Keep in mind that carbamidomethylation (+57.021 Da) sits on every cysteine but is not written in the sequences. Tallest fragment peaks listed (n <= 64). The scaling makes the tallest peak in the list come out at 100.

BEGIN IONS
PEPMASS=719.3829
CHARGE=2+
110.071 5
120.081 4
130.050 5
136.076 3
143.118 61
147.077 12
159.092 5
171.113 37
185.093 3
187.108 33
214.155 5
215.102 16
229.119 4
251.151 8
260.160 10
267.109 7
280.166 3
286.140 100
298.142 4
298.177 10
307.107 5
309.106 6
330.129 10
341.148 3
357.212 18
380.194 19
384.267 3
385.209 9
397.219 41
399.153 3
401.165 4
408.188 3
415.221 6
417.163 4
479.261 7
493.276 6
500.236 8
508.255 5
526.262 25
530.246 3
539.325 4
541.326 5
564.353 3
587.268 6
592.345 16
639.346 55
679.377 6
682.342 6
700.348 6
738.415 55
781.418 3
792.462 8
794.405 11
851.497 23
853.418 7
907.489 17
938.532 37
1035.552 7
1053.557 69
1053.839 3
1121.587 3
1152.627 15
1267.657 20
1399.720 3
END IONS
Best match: GLDVDSLVIEHIQ (99%)
PTMs: none
Monoisotopic mass: 1436.7511 Da
Precursor mass error: +0.1 ppm
Explained intensity: 83%
Protein match: Large ribosomal subunit protein uL22 (RPL17, P18621)
Protein's organism: Homo sapiens
Termini: one end was not made by the enzyme
Stretches of unproven order: G1-L2
Ion assignments: imm H at 110.07; y1-NH3 at 130.05; a2 at 143.12; y1 at 147.08; b2 at 171.11; internal-DV-CO at 187.11; internal-DV at 215.10; internal-LD at 229.12; internal-HI at 251.15; y2 at 260.16; internal-EH at 267.11; b3 at 286.14; internal-DVD at 330.13; a4 at 357.21; y3-NH3 at 380.19; b4 at 385.21; y3 at 397.22; internal-VDSL at 415.22; internal-DVDS at 417.16; internal-VIEH at 479.26; internal-IEHI at 493.28; b5 at 500.24; y4-H2O at 508.26; y4 at 526.26; b6 at 587.27; y5 at 639.35; b7-H2O at 682.34; b7 at 700.35; y6 at 738.42; y7 at 851.50; y8 at 938.53; y9-H2O at 1035.55; y9 at 1053.56; y10 at 1152.63; y11 at 1267.66

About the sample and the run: The analysed material came from Homo sapiens. Experimental condition: strain: HEK293T; material: cell lysate immunoprecipitate; genotype: overexpression of tagged ZMYND8, ubiquitin and SPOP. enzyme=trypsin. Tandem mass spectra were obtained on LTQ Orbitrap Elite. Processing: isotope clusters collapsed and converted to charge 1; other peaks left as measured.